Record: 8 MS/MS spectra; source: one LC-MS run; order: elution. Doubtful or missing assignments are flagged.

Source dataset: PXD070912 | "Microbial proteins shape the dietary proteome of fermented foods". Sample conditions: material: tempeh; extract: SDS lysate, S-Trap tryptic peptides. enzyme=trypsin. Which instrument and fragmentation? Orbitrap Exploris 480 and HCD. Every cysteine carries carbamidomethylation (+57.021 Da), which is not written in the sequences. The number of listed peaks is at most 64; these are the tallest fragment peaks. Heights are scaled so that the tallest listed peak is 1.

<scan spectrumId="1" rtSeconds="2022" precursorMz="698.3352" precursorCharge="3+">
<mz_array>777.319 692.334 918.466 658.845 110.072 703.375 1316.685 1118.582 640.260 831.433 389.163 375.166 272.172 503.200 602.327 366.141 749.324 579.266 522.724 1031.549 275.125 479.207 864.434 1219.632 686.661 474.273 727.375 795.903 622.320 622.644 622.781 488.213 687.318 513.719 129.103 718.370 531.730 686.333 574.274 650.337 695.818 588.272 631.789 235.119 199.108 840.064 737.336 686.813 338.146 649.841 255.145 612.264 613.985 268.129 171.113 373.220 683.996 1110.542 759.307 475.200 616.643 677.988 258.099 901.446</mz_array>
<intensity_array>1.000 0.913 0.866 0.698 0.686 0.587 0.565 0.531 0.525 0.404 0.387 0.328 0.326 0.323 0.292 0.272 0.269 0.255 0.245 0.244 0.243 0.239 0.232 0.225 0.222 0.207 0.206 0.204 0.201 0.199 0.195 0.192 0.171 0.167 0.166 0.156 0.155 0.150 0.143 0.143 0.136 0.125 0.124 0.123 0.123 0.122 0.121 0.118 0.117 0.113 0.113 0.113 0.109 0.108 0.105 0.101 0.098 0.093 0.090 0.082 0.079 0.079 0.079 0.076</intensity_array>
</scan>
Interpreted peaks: none
What it could be: no confident match

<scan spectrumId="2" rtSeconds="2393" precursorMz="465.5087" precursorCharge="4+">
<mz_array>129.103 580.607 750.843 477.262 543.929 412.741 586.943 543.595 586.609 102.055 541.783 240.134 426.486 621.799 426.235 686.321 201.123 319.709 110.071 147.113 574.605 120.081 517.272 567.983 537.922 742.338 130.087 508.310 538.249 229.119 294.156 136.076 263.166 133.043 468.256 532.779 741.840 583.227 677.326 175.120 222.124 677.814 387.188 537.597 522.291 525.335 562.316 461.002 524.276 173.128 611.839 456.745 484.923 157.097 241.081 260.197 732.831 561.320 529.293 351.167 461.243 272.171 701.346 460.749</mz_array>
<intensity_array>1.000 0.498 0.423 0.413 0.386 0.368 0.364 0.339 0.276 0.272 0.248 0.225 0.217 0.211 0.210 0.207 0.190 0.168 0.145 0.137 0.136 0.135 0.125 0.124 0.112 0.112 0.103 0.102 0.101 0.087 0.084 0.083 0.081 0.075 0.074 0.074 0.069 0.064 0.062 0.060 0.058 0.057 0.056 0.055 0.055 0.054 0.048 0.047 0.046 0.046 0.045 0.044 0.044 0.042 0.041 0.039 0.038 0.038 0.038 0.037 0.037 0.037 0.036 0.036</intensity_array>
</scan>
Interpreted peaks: none
What it could be: no confident match

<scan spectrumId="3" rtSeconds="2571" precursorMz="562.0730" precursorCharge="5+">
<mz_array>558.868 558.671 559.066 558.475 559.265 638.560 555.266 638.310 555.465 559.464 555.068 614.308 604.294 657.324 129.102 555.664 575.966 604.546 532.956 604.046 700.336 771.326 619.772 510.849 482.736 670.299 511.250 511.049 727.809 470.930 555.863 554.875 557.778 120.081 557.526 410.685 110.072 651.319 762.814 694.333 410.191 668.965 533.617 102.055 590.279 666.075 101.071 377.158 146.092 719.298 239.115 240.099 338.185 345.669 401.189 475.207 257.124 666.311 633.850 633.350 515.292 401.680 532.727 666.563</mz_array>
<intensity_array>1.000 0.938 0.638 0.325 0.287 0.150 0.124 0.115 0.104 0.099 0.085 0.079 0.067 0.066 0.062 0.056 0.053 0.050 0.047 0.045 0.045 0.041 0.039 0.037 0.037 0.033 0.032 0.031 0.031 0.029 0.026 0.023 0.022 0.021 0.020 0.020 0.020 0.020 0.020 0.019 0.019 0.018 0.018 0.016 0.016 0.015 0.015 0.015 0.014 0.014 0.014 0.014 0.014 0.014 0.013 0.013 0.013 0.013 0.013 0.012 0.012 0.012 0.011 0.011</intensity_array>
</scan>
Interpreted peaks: none
What it could be: unassigned

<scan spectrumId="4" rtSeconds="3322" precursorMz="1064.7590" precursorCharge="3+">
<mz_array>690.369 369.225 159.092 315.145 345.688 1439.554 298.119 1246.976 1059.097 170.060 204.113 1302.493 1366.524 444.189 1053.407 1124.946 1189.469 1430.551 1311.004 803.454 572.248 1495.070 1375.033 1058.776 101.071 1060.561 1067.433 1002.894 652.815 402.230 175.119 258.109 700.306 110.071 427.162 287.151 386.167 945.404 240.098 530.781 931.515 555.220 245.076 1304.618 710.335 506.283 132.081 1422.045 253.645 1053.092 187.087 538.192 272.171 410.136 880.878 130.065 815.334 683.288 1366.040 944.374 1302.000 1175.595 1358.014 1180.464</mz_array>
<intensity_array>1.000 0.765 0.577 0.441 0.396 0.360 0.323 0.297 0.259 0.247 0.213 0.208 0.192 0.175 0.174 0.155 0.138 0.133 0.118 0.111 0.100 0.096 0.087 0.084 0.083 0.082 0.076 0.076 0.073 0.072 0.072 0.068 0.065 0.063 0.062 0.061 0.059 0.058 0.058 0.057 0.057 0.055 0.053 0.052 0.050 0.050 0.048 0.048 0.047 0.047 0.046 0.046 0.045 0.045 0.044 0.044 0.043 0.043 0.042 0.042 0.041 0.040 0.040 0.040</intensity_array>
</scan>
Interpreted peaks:
y9²⁺ 572.248
y11²⁺ +LY 710.335
b2 +DE 245.076
prec-H2O³⁺ 1058.776
prec-NH3³⁺ 1059.097
Q immonium 101.071
What it could be:
1. DEIEEQPEEEEDGEDLYNDNFLDDYK	long shot

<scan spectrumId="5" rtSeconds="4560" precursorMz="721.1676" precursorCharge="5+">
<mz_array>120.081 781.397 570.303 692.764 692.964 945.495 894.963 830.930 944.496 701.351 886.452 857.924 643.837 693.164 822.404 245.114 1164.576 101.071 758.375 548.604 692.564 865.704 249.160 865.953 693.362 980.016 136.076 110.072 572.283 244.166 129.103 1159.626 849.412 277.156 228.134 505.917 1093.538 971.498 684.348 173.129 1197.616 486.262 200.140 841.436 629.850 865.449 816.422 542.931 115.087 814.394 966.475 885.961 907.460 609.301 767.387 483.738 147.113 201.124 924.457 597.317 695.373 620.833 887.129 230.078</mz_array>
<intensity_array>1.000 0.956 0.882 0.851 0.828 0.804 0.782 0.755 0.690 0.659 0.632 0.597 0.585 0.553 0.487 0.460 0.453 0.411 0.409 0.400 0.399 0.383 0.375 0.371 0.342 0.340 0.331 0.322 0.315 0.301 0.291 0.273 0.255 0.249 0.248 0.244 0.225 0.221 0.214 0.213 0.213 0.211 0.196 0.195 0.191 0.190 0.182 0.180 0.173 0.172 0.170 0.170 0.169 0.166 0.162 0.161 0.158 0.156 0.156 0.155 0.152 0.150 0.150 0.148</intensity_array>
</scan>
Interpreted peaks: none
What it could be: no confident match

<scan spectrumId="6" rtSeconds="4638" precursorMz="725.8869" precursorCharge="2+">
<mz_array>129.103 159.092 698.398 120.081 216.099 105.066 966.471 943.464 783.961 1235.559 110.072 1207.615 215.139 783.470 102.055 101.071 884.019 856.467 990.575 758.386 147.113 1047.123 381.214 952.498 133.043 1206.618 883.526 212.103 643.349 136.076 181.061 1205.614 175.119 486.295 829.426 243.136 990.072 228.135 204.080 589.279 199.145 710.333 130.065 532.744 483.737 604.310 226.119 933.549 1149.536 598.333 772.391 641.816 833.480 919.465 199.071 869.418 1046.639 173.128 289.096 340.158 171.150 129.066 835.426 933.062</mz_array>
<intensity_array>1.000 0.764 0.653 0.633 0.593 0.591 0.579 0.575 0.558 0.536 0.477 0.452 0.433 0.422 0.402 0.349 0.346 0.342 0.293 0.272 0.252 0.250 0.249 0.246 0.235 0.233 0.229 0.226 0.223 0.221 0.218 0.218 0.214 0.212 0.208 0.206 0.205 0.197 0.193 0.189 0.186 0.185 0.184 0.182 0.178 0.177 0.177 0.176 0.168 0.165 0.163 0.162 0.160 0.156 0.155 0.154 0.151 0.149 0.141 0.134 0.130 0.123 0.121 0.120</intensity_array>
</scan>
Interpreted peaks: none
What it could be: unidentified

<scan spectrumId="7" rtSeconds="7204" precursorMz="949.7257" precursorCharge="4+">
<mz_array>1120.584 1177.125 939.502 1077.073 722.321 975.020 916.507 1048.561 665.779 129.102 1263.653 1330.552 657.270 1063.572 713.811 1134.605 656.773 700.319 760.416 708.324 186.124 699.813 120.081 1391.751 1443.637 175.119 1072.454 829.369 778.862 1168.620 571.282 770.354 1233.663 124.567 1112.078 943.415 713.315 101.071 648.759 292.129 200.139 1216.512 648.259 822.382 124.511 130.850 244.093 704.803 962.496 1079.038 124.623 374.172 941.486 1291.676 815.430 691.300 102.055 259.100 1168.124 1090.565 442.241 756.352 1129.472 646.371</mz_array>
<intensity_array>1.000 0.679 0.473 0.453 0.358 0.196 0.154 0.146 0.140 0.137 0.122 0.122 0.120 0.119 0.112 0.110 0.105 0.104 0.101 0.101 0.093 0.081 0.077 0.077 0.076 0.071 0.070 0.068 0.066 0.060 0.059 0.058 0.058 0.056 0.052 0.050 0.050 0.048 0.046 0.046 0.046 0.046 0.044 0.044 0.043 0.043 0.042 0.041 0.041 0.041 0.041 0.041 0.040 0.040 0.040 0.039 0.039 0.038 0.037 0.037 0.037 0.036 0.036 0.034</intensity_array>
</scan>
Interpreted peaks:
y1 +R 175.119
y5 646.371
y6 +N 760.416
y8 +GV 916.507
y9 +F 1063.572
y10 +A 1134.605
y11 +E 1263.653
y12 +K 1391.751
y16²⁺ 939.502
y17²⁺ +A 975.020
y18²⁺ +F 1048.561
y19²⁺ +G 1077.073
y20²⁺ +S 1120.584
y21²⁺ +L 1177.125
y22²⁺ +I 1233.663
b2 +GK 186.124
b4 +QQ 442.241
b5 +E 571.282
b7 +EE 829.369
b8 +N 943.415
b9 +E 1072.454
b10 +G 1129.472
b11 +S 1216.512
b12 +N 1330.552
b12²⁺ 665.779
b13 +I 1443.637
b13²⁺ 722.321
b14²⁺ +L 778.862
b15²⁺ +S 822.382
y20-NH3²⁺ 1112.078
y21-H2O²⁺ 1168.124
y21-NH3²⁺ 1168.620
b12-H2O²⁺ 656.773
b12-NH3²⁺ 657.270
b13-H2O²⁺ 713.315
b13-NH3²⁺ 713.811
b14-NH3²⁺ 770.354
int. EN 244.093
int. SGF 292.129
int. PEF 374.172
Q immonium 101.071
E immonium 102.055
F immonium 120.081
What it could be:
1. GKQQEEENEGSNILSGFAPEFLKEAFGVNMQIVR	near certain
Calculated monoisotopic mass: 3794.8574 Da | Order taken from the database: G1-K2, P19-L22, G27-V28, M30-V33

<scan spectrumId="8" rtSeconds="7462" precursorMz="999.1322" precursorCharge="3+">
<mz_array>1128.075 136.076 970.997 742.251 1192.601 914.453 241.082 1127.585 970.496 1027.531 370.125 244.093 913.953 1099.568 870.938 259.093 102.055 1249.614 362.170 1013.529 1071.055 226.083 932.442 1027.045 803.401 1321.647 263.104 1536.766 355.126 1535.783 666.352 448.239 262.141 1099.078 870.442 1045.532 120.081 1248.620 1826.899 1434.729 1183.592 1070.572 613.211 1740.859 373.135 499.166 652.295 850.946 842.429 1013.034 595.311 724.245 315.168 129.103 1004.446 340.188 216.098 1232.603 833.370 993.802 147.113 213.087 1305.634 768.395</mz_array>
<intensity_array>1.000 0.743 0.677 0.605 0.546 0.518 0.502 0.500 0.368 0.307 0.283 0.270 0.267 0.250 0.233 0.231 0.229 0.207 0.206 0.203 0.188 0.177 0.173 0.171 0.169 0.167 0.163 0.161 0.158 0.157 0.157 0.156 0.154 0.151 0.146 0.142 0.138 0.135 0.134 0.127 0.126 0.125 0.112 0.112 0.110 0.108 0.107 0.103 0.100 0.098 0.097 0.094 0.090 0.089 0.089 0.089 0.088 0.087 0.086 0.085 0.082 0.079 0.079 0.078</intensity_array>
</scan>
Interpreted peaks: none
What it could be: no confident match